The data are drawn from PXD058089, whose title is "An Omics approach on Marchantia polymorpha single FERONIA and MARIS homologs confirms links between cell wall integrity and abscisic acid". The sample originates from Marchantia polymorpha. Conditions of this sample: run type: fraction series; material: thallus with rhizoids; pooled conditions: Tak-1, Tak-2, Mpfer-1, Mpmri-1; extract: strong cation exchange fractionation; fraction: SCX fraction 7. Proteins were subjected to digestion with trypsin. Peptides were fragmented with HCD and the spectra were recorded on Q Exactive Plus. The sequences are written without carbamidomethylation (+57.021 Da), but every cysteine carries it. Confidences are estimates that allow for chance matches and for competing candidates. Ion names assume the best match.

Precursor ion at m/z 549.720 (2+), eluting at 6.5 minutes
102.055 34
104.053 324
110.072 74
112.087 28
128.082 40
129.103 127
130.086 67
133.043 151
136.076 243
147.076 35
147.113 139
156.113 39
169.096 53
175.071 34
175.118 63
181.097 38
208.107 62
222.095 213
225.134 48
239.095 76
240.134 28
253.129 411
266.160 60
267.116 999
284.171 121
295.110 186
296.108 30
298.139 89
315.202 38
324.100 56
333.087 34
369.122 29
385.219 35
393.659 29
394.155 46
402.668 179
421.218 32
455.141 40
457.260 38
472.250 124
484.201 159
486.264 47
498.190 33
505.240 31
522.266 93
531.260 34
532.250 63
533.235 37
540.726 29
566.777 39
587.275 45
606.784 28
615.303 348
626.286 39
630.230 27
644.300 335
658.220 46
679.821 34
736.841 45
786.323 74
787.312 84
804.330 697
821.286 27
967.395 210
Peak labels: 104.05 (immonium M) | 110.07 (immonium H) | 129.10 (y1-H2O) | 130.09 (y1-NH3) | 133.04 (immonium C(cam)) | 136.08 (immonium Y) | 147.11 (y1) | 266.16 (y2-H2O) | 267.12 (a2) | 284.17 (y2) | 295.11 (b2) | 296.11 (internal YC-CO) | 324.10 (internal YC) | 333.09 (internal CGD) | 385.22 (y3) | 393.66 (y7-H2O(2+)) | 394.16 (y7-NH3(2+)) | 402.67 (y7(2+)) | 455.14 (b3) | 472.25 (y4) | 484.20 (y8(2+)) | 587.28 (y5) | 626.29 (y6-H2O) | 644.30 (y6) | 786.32 (y7-H2O) | 804.33 (y7) | 967.40 (y8)
Best hit: MYCGDSTHK (prob. 99%)
Mods: only the fixed ones
Matched intensity: 65%
Bond coverage: 8 of 8
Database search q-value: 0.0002
Neutral mass: 1097.425 Da